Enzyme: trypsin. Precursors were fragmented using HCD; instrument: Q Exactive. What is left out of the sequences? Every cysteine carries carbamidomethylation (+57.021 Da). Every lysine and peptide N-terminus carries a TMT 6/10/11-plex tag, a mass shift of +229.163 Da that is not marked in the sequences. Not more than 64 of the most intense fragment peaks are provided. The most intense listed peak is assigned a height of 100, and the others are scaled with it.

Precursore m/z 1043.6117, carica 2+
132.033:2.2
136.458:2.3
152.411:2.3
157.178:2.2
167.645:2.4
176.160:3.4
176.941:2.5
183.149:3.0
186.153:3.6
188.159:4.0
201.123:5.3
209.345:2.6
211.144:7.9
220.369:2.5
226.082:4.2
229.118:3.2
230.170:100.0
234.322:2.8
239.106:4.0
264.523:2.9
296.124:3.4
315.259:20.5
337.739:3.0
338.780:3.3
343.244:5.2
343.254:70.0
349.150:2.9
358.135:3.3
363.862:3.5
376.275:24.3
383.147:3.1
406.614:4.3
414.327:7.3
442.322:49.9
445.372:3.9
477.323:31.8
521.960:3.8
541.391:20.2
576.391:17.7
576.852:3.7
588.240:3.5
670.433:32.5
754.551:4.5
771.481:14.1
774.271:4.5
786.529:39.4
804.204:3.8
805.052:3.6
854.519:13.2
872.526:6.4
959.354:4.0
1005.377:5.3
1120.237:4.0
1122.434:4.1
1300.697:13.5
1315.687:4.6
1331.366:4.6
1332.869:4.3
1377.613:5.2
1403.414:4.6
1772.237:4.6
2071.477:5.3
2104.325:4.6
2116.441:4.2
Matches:
1. LVVETTANQDPLVTK (99%)
Mods: only the fixed ones
Formula: C87[13C]8H162N20[15N]2O29
Theoretical neutral mass: 2085.2087 Da
Order not shown by the fragments: A7-D10, P11-L12
Peak assignments: 183.149: internal PL-28; 201.123: internal VT; 211.144: internal PL; 229.118: internal VE; 230.170: intact tag; 315.259: a1; 343.254: b1; 358.135: internal NQD; 376.275: y1; 414.327: a2; 442.322: b2; 477.323: y2; 541.391: b3; 576.391: y3; 670.433: b4; 771.481: b5; 786.529: y5; 854.519: b6-18; 872.526: b6; 1300.697: b10